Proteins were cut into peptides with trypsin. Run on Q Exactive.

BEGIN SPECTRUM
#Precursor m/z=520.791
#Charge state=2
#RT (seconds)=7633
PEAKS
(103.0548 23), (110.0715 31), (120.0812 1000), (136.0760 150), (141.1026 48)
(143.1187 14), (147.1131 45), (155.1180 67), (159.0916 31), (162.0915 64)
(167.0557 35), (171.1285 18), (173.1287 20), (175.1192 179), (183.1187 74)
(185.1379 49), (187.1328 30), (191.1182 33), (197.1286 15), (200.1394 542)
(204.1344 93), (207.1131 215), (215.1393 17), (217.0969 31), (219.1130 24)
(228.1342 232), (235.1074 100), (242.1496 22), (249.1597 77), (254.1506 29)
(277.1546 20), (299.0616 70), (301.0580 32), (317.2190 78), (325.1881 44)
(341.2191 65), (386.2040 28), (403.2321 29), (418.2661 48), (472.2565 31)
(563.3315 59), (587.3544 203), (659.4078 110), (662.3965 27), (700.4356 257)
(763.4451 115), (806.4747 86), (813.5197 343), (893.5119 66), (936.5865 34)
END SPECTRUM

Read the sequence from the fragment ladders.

The uncharged mass of the precursor at m/z 520.791 (2+) is 1039.567 Da.

The y-ion series, read from the C-terminus, with a start of 19.018 (water plus a proton):
y1 147.1131: +128.0953 = K
y2 204.1344: +57.0213 = G
y3 317.2190: +113.0846 = L/I
y4 418.2661: +101.0471 = T
y(n) 659.4078: +241.1417 = a gap consistent with L/I + Q
y(n) 806.4747: +147.0669 = F
y(n) 893.5119: +87.0372 = S
Delta mass, final y ion to intact peptide (MH+): 147.06 = F

These steps get as far as FSF[gap 241.1417]TLGK, leaving the gaps open. Any L could be I.

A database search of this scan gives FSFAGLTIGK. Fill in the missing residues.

241.1417 Da is AGL, whose residues add up to 241.143.
Whole peptide: calculated 1039.570 Da, measured 1039.567.

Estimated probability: 0.99
Annotated peaks: F immonium 120.0812, y1 147.1131, y2 204.1344, a2 207.1131, b2-18 217.0969, b2 235.1074, int(AGL) 242.1496, y3 317.2190, y4 418.2661, y7 659.4078, y8 806.4747, y9 893.5119